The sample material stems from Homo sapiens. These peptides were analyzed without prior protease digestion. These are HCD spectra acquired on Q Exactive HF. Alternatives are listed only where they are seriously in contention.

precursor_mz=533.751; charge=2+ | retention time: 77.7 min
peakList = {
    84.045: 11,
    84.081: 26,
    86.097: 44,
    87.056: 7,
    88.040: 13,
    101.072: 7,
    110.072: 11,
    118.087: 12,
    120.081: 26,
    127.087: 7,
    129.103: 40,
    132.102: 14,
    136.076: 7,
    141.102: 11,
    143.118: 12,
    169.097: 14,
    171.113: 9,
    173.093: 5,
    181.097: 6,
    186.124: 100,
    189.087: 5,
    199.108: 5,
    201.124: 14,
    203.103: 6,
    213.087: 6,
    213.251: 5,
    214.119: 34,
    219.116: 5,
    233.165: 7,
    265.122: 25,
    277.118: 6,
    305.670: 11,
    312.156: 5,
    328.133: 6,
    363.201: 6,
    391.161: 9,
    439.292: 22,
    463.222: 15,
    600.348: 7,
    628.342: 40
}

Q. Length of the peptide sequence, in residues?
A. 9 residues in total.

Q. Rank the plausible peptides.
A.
#1 NVFENPTM(ox)V (near certain)

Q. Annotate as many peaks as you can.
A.
* 118.09 = y1
* 265.12 = y2
* 463.22 = y4
* 214.12 = b2
* 201.12 = y2-CH4SO
* 87.06 = a1
* 186.12 = a2
* 391.16 = int FEN
* 84.05 = imm(E-H2O)
* 120.08 = imm(F)

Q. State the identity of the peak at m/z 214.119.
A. m/z 214.119: b2, the first 2 residues (NV), charge 1+.

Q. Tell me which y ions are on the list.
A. y1, y2 and y4.